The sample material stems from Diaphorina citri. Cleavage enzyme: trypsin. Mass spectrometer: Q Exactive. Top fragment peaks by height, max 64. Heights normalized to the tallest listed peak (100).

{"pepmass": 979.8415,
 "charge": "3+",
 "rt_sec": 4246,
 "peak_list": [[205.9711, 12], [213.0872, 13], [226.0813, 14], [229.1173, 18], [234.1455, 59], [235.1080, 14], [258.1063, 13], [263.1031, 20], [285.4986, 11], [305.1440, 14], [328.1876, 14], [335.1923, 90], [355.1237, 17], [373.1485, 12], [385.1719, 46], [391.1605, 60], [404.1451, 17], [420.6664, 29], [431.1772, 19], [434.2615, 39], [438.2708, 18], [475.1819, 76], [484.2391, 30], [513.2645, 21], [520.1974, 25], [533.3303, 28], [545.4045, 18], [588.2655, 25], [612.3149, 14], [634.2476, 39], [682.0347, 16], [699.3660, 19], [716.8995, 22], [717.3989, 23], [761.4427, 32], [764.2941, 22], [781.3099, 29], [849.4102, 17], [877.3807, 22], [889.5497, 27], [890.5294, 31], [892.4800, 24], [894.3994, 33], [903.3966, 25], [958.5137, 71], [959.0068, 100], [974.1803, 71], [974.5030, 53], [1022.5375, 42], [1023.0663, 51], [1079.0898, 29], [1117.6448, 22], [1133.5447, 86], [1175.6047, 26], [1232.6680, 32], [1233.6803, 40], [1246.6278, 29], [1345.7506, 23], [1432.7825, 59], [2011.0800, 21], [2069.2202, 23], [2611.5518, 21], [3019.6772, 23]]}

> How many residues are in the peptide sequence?
The peptide has 26 residues.

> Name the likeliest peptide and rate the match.
FDQENFLKPSEAVSLDDIKDLVVTSK (very strong, 99%)

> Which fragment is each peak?
y2: 234.15
y3: 335.19
y4: 434.26
y5: 533.33
y7: 761.44
y8: 889.55
y10: 1117.64
y11: 1232.67
y12: 1345.75
y13: 1432.78
y13(2+): 716.90
y18(2+): 958.51
y20(2+): 1079.09
y24(3+): 892.48
b2: 263.10
b3: 391.16
b4: 520.20
b5: 634.25
b6: 781.31
b7: 894.40
b3-18: 373.15
b6-17: 764.29
b7-17: 877.38
a2: 235.11
precursor-17(3+): 974.18
int. LD: 229.12
int. QE: 258.11
int. DLV: 328.19
int. PSEA: 385.17
int. SLDD: 431.18
int. PSEAV: 484.24
y13(2+) M+1: 717.40
y18(2+) M+1: 959.01
y11 M+1: 1233.68